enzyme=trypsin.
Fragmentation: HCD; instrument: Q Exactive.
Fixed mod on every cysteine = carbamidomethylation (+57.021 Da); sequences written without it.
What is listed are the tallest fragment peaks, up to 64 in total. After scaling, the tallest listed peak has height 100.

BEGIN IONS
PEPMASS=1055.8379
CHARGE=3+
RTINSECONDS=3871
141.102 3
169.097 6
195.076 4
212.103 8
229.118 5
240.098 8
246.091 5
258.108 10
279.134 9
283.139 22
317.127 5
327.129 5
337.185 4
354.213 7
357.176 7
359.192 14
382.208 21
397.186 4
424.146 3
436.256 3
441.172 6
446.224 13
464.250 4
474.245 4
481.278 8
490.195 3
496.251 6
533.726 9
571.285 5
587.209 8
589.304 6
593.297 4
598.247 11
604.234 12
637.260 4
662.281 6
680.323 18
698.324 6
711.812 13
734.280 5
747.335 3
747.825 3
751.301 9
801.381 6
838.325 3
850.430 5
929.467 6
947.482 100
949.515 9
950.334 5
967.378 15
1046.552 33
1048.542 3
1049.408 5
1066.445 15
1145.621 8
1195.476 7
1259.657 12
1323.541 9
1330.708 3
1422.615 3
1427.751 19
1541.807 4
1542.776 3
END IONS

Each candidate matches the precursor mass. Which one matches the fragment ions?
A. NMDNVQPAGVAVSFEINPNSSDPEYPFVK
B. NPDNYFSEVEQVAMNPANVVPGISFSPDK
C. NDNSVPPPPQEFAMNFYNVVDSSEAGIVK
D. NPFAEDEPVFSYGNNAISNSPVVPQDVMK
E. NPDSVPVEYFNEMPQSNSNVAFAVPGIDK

B, i.e. NPDNYFSEVEQVAMNPANVVPGISFSPDK. The counts of b and y ions that match are 2 for A, 22 for B, 0 for C, 1 for D and 2 for E.

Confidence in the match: 0.99
Labelled peaks:
  141.102 PA-CO internal
  169.097 PA internal
  195.076 b2-NH3
  212.103 b2
  229.118 EV internal
  240.098 EQ-H2O internal
  246.091 MN internal
  258.108 EQ internal
  283.139 NPA internal
  317.127 AMN internal
  327.129 b3
  357.176 VEQ internal
  359.192 y3
  382.208 PANV internal
  424.146 b4-NH3
  441.172 b4
  446.224 y4
  474.245 y9++
  481.278 PANVV internal
  490.195 PDNY internal
  587.209 b5-NH3
  593.297 y5
  604.234 b5
  637.260 PDNYF internal
  680.323 y6
  734.280 b6-NH3
  751.301 b6
  850.430 y8
  929.467 y9-H2O
  947.482 y9
  967.378 b8
  1046.552 y10
  1066.445 b9
  1145.621 y11
  1259.657 y12
  1323.541 b11
  1330.708 y13
  1422.615 b12
  1427.751 y14
  1541.807 y15